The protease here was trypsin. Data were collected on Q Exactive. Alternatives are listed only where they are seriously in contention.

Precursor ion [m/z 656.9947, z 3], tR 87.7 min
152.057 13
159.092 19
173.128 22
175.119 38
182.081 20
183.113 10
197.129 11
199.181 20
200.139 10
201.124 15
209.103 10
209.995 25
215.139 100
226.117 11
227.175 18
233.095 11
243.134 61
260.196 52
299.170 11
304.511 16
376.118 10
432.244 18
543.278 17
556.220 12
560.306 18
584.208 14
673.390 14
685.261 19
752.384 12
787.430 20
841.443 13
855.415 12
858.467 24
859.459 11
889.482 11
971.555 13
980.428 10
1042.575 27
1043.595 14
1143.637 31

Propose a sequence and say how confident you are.
  IEMEDAHTALANLQGDLK	99%

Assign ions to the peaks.
215.139 = a(2) | 243.134 = b(2) | 260.196 = y(2) | 1143.637 = y(11) | 858.467 = y(8) | 787.430 = y(7) | 560.306 = y(5) | 432.244 = y(4) | 543.278 = y(5)-NH3 | 673.390 = y(6) | 971.555 = y(9) | 841.443 = y(8)-NH3 | 855.415 = y(16)-NH3^2 | 299.170 = internal LAN | 209.103 = internal AH | 376.118 = internal MED

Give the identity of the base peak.
You are looking at a(2) at m/z 215.139, which corresponds to the first 2 residues (IE), charge 1+, minus CO.

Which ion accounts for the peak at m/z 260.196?
m/z 260.196: y(2), the last 2 residues (LK), charge 1+.

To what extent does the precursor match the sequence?
A theoretical m/z of 656.9947 puts the error at 0.0 ppm.

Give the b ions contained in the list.
b2.